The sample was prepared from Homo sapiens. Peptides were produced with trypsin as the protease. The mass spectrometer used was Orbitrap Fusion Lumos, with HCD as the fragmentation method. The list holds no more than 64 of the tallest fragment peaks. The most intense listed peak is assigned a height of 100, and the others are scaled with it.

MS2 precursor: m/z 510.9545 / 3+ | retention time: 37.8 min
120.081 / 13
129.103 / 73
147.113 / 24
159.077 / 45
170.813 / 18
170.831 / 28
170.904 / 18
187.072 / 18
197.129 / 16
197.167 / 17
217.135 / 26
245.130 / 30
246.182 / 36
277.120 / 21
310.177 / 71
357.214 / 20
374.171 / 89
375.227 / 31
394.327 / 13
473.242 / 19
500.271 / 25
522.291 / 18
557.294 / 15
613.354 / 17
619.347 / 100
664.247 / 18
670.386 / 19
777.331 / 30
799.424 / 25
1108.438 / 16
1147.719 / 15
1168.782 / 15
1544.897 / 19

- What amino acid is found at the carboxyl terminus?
  K, lysine.

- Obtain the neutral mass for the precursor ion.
  With 1.00728 as the proton mass, (m/z − 1.00728) × 3 = 1529.842 Da.

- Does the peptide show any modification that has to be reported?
  None.

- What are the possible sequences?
  DALKELELPFEVK [99%]

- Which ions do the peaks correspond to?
  immonium F 120.081 | y(1)-H2O+ 129.103 | y(1)+ 147.113 | a(2)+ 159.077 | b(2)+ 187.072 | internal PF-CO 217.135 | internal PF 245.130 | y(2)+ 246.182 | internal FE 277.120 | y(5)++ 310.177 | y(3)-H2O+ 357.214 | internal PFE 374.171 | y(3)+ 375.227 | internal PFEV 473.242 | internal KELE 500.271 | y(4)+ 522.291 | b(5)+ 557.294 | y(5)+ 619.347 | b(6)+ 670.386 | b(7)+ 799.424

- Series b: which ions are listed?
  b2, b5, b6 and b7.

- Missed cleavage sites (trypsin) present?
  Yes, 1; the enzyme did not cut after K4.

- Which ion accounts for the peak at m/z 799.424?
  At m/z 799.424: b(7)+, corresponding to the first 7 residues (DALKELE), charge 1+.